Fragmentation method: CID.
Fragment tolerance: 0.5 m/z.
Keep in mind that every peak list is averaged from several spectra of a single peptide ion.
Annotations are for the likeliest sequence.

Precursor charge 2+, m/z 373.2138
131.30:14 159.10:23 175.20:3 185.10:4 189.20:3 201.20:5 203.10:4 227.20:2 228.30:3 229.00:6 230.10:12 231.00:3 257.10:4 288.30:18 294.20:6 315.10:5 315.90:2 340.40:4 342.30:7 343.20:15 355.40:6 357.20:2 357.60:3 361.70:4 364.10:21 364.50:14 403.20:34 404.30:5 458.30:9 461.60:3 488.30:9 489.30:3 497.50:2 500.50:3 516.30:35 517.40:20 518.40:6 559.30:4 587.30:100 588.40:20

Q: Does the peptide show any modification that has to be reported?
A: No modification to report.

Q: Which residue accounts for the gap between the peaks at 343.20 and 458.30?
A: Gap: 115.10 | Match: aspartate (D) | Residue mass: 115.03

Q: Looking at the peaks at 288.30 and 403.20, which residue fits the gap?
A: A residue mass of 115.03, that of aspartate (D), matches the observed gap of 114.90.

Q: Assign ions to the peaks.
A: 175.20: y_1 +R; 288.30: y_2 +L; 403.20: y_3 +D; 516.30: y_4 +I; 587.30: y_5 +A; 294.20: y_5++; 159.10: b_2 +SA; 230.10: b_3 +A; 343.20: b_4 +I; 458.30: b_5 +D; 364.10: prec-H2O++; 404.30: y_3 13C; 588.40: y_5 13C

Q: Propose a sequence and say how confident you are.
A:
- SAAIDLR [98%]

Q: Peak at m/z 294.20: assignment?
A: The peak at m/z 294.20 is assigned to y_5++, which represents the last 5 residues (AIDLR), charge 2+.

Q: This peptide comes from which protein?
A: Glutamate decarboxylase alpha (gadA, P69908), residues 93 to 99 (other genes whose proteins hold it: 1).

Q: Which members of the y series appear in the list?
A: y1, y2, y3, y4 and y5.